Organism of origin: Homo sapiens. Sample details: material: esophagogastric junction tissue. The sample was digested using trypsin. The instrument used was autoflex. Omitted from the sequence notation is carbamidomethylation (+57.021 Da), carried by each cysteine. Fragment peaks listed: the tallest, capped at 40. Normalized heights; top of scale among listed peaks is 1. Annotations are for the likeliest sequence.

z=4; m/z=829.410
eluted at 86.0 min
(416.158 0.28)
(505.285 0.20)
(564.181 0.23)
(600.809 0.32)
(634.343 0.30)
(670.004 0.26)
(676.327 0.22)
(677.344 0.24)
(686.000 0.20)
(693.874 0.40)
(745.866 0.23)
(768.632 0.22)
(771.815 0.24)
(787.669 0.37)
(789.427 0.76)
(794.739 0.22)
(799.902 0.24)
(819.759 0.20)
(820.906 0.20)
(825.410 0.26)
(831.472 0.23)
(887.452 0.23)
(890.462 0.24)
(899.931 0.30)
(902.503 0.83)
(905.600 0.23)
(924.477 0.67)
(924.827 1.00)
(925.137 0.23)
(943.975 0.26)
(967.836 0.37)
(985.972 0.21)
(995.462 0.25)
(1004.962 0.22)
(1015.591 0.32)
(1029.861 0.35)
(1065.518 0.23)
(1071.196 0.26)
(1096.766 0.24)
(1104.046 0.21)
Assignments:
- y6, 789.427
- y7, 902.503
- y8, 1015.591
- y12²⁺, 693.874
- y23³⁺, 890.462
- b3, 416.158
Interpretation: NDWETTIENFHVVETLADNAIIIYQTHK
How sure: 60%
Neutral mass: 3313.611 Da